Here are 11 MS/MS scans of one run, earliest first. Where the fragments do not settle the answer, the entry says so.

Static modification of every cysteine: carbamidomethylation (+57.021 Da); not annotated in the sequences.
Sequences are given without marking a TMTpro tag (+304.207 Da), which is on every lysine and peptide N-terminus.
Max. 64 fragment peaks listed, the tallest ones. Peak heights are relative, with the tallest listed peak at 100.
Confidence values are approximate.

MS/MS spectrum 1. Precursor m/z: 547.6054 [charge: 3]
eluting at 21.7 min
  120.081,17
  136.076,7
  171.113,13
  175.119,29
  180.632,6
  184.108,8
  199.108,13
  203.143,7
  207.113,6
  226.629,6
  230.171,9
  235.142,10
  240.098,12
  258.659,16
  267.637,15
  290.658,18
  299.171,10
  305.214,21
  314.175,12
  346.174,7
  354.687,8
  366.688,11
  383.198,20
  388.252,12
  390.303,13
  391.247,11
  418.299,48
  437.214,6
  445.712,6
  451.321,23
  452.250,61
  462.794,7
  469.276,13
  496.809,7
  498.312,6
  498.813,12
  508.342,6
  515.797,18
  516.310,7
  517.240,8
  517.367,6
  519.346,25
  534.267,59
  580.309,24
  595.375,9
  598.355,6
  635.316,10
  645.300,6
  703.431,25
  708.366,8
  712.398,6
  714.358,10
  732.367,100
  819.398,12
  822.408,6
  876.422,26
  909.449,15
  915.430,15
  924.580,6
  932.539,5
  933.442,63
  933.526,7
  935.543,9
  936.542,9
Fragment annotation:
- 120.081: immonium F
- 171.113: internal PT-CO
- 175.119: y1
- 199.108: internal PT
- 267.637: y4^2+
- 305.214: whole tag
- 346.174: internal TPF
- 366.688: y6^2+
- 437.214: y3
- 452.250: b1
- 516.310: b2-CH4SO
- 517.240: y4-NH3
- 534.267: y4
- 580.309: b2
- 635.316: y5
- 708.366: b3
- 714.358: y6-H2O
- 732.367: y6
- 819.398: y7
- 822.408: b5
- 876.422: y8
- 909.449: b6
- 915.430: y9-H2O
- 933.442: y9
Sequence: M(+15.99)QQGGSPTPFDR 99%
Backbone bonds with an ion: 10 of 11
From protein: ATP-dependent 6-phosphofructokinase, muscle type (Pfkm, P47857)
Stretches of unproven order: F10-D11

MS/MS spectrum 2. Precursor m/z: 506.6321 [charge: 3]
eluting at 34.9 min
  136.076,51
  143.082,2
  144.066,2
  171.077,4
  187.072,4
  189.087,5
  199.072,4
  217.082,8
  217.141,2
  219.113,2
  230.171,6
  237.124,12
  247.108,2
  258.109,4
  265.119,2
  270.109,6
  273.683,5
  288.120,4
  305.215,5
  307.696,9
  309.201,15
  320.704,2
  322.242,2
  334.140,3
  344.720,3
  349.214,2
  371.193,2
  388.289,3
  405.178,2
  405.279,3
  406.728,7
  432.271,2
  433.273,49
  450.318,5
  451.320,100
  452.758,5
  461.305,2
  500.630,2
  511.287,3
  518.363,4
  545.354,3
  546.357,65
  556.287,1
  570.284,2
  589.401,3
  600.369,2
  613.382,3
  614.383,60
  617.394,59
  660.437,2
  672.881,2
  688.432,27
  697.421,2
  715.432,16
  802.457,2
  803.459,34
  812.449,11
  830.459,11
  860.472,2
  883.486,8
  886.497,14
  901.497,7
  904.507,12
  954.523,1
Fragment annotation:
- 136.076: immonium Y
- 143.082: internal AA
- 187.072: internal AD
- 189.087: internal DT-CO
- 199.072: internal DT-H2O
- 217.082: internal DT
- 237.124: internal TY-CO
- 247.108: internal TY-H2O
- 258.109: internal AAD
- 265.119: internal TY
- 270.109: internal ADT-H2O
- 288.120: internal ADT
- 305.215: whole tag
- 307.696: y2^2+
- 349.214: y3-H2O^2+
- 371.193: internal LAAD
- 405.279: a1
- 406.728: y4-H2O^2+
- 433.273: b1
- 451.320: y1
- 500.630: precursor-H2O^3+
- 518.363: a2
- 546.357: b2
- 589.401: a3
- 600.369: b3-NH3
- 614.383: y2
- 617.394: b3
- 660.437: a4
- 688.432: b4
- 697.421: y3-H2O
- 715.432: y3
- 803.459: b5
- 812.449: y4-H2O
- 830.459: y4
- 883.486: y5-H2O
- 886.497: b6-H2O
- 901.497: y5
- 904.507: b6
- 954.523: y6-H2O
Sequence: QLAADTYK 99%
Backbone bonds with an ion: 7 of 7
Stretches of unproven order: none

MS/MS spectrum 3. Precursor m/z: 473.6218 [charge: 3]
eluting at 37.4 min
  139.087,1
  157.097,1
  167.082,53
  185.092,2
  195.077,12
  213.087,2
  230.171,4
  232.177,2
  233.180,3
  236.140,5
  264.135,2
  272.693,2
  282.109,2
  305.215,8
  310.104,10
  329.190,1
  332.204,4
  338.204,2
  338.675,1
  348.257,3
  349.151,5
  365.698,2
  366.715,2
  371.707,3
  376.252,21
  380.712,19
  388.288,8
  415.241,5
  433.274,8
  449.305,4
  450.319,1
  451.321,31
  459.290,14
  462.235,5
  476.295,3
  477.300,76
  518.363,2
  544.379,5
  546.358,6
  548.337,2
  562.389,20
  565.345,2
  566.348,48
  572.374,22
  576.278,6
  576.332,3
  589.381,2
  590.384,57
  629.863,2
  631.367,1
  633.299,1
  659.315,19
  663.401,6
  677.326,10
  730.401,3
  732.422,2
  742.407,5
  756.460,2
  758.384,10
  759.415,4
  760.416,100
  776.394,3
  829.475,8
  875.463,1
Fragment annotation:
- 139.087: internal PS(-18.01)-CO
- 167.082: internal PS(-18.01)
- 185.092: internal PD-CO
- 213.087: internal PD
- 264.135: internal PS(-18.01)P
- 282.109: internal S(-18.01)PD
- 305.215: whole tag
- 332.204: y3^2+
- 348.257: a1
- 366.715: y4^2+
- 376.252: b1
- 415.241: y5^2+
- 449.305: a2
- 451.321: y1
- 459.290: b2-H2O
- 477.300: b2
- 548.337: y2-H2O
- 562.389: a3
- 566.348: y2
- 572.374: b3-H2O
- 590.384: b3
- 663.401: y3
- 732.422: y4
- 756.460: b5
- 829.475: y5
Sequence: ATLPS(-18.01)PDK 90%
Backbone bonds with an ion: 7 of 7
From protein: Ubiquitin-like modifier-activating enzyme 1 (Uba1, Q02053)
Stretches of unproven order: none

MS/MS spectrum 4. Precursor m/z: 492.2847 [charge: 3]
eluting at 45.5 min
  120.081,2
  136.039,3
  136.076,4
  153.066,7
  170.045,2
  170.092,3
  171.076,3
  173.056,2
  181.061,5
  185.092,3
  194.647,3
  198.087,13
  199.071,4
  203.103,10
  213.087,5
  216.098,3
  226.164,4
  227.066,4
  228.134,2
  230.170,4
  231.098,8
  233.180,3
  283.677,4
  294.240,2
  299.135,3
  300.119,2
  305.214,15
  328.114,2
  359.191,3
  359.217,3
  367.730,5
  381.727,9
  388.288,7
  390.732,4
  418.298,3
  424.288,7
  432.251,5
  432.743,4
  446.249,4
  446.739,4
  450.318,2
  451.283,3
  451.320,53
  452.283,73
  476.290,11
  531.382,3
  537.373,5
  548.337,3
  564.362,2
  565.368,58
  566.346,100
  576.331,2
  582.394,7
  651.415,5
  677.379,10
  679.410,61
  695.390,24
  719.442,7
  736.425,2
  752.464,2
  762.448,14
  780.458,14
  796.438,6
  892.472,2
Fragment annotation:
- 120.081: immonium F
- 198.087: internal NT-H2O
- 203.103: internal TE-CO
- 213.087: internal TE-H2O
- 216.098: internal NT
- 226.164: y1^2+
- 228.134: internal LN
- 231.098: internal TE
- 283.677: y2^2+
- 305.214: whole tag
- 424.288: a1
- 446.739: y5-H2O^2+
- 451.320: y1
- 452.283: b1
- 537.373: a2
- 548.337: y2-H2O
- 565.368: b2
- 566.346: y2
- 651.415: a3
- 677.379: y3-H2O
- 679.410: b3
- 695.390: y3
- 752.464: a4
- 762.448: b4-H2O
- 780.458: b4
- 796.438: y4
- 892.472: b5-NH3
Sequence: FLNTEDK 99%
Backbone bonds with an ion: 6 of 6
From protein: Spectrin alpha chain, non-erythrocytic 1 (Sptan1, P16546)
Stretches of unproven order: none

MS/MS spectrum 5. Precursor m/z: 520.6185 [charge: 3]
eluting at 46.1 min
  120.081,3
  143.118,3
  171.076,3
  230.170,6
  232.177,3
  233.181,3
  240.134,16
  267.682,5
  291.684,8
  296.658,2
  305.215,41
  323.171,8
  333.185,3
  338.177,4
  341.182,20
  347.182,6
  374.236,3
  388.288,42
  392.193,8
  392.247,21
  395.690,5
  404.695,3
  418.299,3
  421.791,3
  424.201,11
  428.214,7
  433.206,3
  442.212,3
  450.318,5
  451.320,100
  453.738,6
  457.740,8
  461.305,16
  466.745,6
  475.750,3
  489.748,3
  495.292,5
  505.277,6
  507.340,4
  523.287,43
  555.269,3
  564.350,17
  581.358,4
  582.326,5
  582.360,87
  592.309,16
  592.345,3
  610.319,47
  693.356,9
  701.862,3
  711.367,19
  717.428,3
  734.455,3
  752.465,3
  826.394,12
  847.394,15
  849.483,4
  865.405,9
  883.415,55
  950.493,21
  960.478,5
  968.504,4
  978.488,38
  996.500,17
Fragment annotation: none
Sequence: unassigned

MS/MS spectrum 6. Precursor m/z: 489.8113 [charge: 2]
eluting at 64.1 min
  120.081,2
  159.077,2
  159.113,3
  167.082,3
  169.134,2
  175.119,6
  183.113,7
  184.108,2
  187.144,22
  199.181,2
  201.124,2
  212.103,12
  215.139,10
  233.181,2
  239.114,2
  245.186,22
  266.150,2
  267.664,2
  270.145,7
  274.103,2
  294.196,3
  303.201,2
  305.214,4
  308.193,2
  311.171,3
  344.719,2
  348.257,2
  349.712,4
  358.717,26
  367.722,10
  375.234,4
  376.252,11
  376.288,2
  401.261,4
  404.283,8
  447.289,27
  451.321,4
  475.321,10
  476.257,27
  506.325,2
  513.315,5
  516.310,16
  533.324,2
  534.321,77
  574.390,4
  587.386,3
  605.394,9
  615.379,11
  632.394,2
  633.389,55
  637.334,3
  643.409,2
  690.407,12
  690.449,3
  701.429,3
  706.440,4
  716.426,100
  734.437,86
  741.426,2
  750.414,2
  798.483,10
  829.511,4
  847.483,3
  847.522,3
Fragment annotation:
- 159.077: internal AS
- 183.113: internal VT-H2O
- 187.144: internal TL-CO
- 201.124: internal VT
- 215.139: internal TL
- 245.186: y2
- 305.214: whole tag
- 348.257: a1
- 376.252: b1
- 447.289: b2
- 506.325: a3
- 516.310: b3-H2O
- 534.321: b3
- 605.394: a4
- 615.379: b4-H2O
- 633.389: b4
- 706.440: a5
- 716.426: b5-H2O
- 734.437: b5
- 829.511: b6-H2O
- 847.522: b6
Sequence: AASVTLL 98%
Backbone bonds with an ion: 6 of 6
Stretches of unproven order: none

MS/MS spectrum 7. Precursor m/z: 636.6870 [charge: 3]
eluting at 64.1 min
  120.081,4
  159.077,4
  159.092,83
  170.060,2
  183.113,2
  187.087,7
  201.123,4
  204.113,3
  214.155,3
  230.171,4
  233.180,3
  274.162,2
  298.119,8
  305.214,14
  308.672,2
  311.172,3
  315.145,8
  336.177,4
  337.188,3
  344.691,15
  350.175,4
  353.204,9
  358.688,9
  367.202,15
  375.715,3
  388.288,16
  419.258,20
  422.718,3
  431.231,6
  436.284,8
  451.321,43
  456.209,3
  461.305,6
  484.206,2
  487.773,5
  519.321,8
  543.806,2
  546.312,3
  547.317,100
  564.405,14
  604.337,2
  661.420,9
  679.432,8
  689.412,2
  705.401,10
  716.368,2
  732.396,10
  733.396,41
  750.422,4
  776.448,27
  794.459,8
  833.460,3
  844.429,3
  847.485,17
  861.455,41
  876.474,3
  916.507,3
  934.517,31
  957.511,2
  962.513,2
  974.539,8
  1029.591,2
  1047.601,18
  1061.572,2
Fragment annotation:
- 159.077: internal SA
- 159.092: immonium W
- 183.113: internal LS-H2O
- 201.123: internal LS
- 305.214: whole tag
- 315.145: internal QW
- 419.258: b1
- 451.321: y1
- 519.321: a2
- 547.317: b2
- 564.405: y2
- 661.420: y3-H2O
- 679.432: y3
- 705.401: a3
- 716.368: b3-NH3
- 733.396: b3
- 776.448: y4
- 833.460: a4
- 844.429: b4-NH3
- 847.485: y5
- 861.455: b4
- 916.507: y6-H2O
- 934.517: y6
- 957.511: b5-NH3
- 974.539: b5
- 1029.591: y7-H2O
- 1047.601: y7
- 1061.572: b6
Sequence: NQWQLSAD(-18.01)DLK 70% or NQWQLSADD(-18.01)LK 15%
The doubt is over which residue is modified.
From protein: 2',3'-cyclic-nucleotide 3'-phosphodiesterase (Cnp, P16330)

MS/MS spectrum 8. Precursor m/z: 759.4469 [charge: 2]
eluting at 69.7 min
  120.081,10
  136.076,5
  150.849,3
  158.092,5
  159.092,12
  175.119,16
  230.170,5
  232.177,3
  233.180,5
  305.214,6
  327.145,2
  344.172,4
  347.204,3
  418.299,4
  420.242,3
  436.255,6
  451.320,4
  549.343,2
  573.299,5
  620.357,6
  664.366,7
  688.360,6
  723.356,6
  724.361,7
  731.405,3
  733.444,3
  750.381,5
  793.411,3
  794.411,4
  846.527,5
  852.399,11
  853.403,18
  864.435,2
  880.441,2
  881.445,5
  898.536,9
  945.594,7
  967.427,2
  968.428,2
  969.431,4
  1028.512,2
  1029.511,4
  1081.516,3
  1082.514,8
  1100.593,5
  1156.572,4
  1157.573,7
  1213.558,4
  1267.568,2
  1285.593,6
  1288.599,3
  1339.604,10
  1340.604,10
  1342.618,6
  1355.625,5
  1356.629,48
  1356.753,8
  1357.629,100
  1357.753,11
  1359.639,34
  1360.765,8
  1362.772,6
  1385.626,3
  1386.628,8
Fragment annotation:
- 158.092: y1-NH3
- 175.119: y1
- 305.214: whole tag
- 347.204: y3
- 418.299: b1
- 573.299: y5
- 620.357: b3
- 733.444: b4
- 846.527: b5
- 898.536: y8
- 945.594: b6
- 1100.593: y10
Sequence: LSDILVPETAR 85%
Backbone bonds with an ion: 7 of 10
From protein: LanC-like protein 2 (Lancl2, Q9JJK2)
Stretches of unproven order: S2-D3, P7-E8, T9-A10

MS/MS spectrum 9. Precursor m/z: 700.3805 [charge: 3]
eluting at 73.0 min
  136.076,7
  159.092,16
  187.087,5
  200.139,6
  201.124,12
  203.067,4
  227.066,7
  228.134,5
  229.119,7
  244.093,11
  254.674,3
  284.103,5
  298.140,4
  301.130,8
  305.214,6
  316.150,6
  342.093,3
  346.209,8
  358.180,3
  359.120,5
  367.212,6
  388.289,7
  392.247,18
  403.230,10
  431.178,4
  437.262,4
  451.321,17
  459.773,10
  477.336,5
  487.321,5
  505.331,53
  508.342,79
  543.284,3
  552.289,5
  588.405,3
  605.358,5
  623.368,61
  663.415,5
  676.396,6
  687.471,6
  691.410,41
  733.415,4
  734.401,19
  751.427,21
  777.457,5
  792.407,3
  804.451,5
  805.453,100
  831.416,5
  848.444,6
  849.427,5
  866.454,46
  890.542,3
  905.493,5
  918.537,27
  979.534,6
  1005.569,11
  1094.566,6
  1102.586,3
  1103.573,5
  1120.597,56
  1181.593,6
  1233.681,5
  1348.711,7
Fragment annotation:
- 159.092: immonium W
- 200.139: internal NL-CO
- 201.124: internal LS
- 203.067: internal SD
- 228.134: internal NL
- 229.119: internal DI
- 244.093: internal DQ
- 254.674: y2^2+
- 298.140: internal LSD-H2O
- 301.130: internal WN
- 305.214: whole tag
- 316.150: internal LSD
- 359.120: internal DQD
- 367.212: y4-H2O^2+
- 392.247: b1
- 431.178: internal SDID
- 451.321: y1
- 477.336: a2
- 487.321: b2-H2O
- 505.331: b2
- 508.342: y2
- 605.358: y3-H2O
- 623.368: y3
- 663.415: a3
- 691.410: b3
- 733.415: y4-H2O
- 734.401: y4-NH3
- 751.427: y4
- 777.457: a4
- 805.453: b4
- 848.444: y5-H2O
- 849.427: y5-NH3
- 866.454: y5
- 890.542: a5
- 918.537: b5
- 979.534: y6
- 1005.569: b6
- 1094.566: y7
- 1102.586: b7-H2O
- 1103.573: b7-NH3
- 1120.597: b7
- 1181.593: y8
- 1233.681: b8
- 1348.711: b9
Sequence: SIWNLSDIDQDGK 99%
Backbone bonds with an ion: 12 of 12
From protein: Intersectin-1 (Itsn1, Q9Z0R4)
Stretches of unproven order: none

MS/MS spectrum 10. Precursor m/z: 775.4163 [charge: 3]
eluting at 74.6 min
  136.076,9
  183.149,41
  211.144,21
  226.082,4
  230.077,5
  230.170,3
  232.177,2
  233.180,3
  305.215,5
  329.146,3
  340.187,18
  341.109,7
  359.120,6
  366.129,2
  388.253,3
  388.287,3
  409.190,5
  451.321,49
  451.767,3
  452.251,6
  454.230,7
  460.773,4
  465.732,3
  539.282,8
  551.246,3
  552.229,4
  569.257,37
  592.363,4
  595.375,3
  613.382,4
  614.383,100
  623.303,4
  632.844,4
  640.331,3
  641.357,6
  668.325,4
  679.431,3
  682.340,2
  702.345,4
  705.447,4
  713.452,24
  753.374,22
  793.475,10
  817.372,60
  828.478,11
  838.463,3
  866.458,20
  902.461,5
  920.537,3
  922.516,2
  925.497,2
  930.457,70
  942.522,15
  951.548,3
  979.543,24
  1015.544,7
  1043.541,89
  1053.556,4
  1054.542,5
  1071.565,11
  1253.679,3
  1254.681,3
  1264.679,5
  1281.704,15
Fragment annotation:
- 136.076: immonium Y
- 183.149: internal LP-CO
- 211.144: internal LP
- 230.077: internal ND
- 305.215: whole tag
- 329.146: internal NDV
- 340.187: internal PIE
- 341.109: internal END-H2O
- 359.120: internal END
- 366.129: internal SYD
- 451.321: y1
- 452.251: b1
- 454.230: internal PIEN
- 539.282: b2
- 569.257: internal PIEND
- 614.383: y2
- 632.844: y8-NH3^2+
- 641.357: y8^2+
- 668.325: internal PIENDV
- 702.345: b3
- 713.452: y3
- 753.374: b4-CH4SO
- 817.372: b4
- 828.478: y4
- 866.458: b5-CH4SO
- 902.461: a5
- 925.497: y5-NH3
- 930.457: b5
- 942.522: y5
- 979.543: b6-CH4SO
- 1015.544: a6
- 1043.541: b6
- 1053.556: y6-H2O
- 1054.542: y6-NH3
- 1071.565: y6
- 1253.679: b8
- 1254.681: b8 isotope
- 1264.679: y8-NH3
- 1281.704: y8
Sequence: M(+15.99)SYDLLPIENDVYK 99%
Backbone bonds with an ion: 12 of 13
From protein: Syntaxin-binding protein 1 (Stxbp1, O08599)
Stretches of unproven order: P7-I8

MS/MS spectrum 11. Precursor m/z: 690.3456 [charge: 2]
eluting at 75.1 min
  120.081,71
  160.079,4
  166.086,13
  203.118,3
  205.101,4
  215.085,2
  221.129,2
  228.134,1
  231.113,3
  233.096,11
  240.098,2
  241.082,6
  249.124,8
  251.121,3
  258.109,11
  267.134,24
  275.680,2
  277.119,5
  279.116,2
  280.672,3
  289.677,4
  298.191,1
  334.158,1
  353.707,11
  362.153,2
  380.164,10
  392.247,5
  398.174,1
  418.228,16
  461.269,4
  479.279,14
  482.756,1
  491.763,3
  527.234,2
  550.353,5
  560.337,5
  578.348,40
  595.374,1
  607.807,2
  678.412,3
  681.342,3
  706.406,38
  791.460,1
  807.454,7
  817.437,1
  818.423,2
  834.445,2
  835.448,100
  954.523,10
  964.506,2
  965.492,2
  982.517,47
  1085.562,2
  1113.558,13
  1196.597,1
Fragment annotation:
- 120.081: immonium F
- 166.086: y1
- 205.101: internal MT-CO
- 215.085: internal MT-H2O
- 228.134: internal VQ
- 233.096: internal MT
- 240.098: internal QE-H2O
- 249.124: y2-H2O
- 251.121: internal FM-CO
- 258.109: internal QE
- 267.134: y2
- 277.119: internal EF
- 279.116: internal FM
- 380.164: y3-H2O
- 392.247: b1
- 398.174: y3
- 461.269: b2-H2O
- 479.279: b2
- 527.234: y4-H2O
- 550.353: a3
- 560.337: b3-H2O
- 578.348: b3
- 678.412: a4
- 681.342: precursor-H2O^2+
- 706.406: b4
- 807.454: a5
- 817.437: b5-H2O
- 818.423: b5-NH3
- 835.448: b5
- 954.523: a6
- 964.506: b6-H2O
- 965.492: b6-NH3
- 982.517: b6
- 1085.562: a7
- 1113.558: b7
- 1196.597: b8-H2O
Sequence: SSVQEFMTF 99%
Backbone bonds with an ion: 8 of 8
From protein: Synaptobrevin homolog YKT6 (Ykt6, Q9CQW1)
Stretches of unproven order: none

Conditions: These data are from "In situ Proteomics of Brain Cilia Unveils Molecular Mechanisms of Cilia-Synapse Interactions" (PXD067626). Species: Mus musculus. Proteins were proteolysed with trypsin. Note that fragmentation was by HCD.